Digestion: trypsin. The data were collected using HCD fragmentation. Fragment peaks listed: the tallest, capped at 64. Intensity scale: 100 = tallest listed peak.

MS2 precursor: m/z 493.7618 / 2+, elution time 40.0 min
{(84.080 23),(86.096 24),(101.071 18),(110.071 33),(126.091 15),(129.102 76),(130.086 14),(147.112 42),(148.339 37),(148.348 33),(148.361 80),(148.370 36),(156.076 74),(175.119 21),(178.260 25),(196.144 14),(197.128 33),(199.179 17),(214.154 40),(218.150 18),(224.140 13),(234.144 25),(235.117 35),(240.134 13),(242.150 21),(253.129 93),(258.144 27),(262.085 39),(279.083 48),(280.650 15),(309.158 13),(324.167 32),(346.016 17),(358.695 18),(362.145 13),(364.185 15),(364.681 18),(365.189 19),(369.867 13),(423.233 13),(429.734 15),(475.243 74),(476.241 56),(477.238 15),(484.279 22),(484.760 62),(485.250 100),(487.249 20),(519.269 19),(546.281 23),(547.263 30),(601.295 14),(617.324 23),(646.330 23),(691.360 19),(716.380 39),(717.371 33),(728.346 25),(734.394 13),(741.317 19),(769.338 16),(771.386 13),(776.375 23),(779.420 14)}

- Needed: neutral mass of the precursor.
  The value is 985.509 Da, the product of (m/z − 1.00728) and 2.

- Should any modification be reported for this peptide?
  Negative.

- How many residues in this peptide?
  9 amino acid residues.

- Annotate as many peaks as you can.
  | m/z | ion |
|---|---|
| 485.25 | precursor-NH3++ |
| 253.13 | y2+ |
| 156.08 | y1+ |
| 484.76 | precursor-H2O++ |
| 214.15 | a2+ |
| 716.38 | b7-H2O+ |
| 235.12 | y2-H2O+ |
| 110.07 | Imm-H |
| 717.37 | b7-NH3+ |
| 324.17 | y3+ |
| 547.26 | b5-NH3+ |
| 728.35 | y7-NH3+ |
| 86.10 | Imm-L/I |
| 646.33 | b6-NH3+ |
| 617.32 | y6+ |
| 546.28 | b5-H2O+ |
| 242.15 | b2+ |
| 364.68 | y7-NH3++ |
| 101.07 | a1+ |
| 358.70 | b7-H2O++ |
| 429.73 | y8++ |
| 280.65 | y5++ |
| 224.14 | b2-H2O+ |
| 734.39 | b7+ |
| 423.23 | y4+ |
| 309.16 | y6++ |

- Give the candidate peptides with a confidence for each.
  QLQGHVAPH
Estimated probability: 99%

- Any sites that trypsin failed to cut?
  Zero missed sites.

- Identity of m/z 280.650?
  The peak at m/z 280.650 is y5++: the last 5 residues (HVAPH), charge 2+.

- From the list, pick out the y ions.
  y1, y2, y3, y4, y5, y6 and y8.

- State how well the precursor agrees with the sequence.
  The m/z should be 493.7620 in theory, so the error is -0.3 ppm.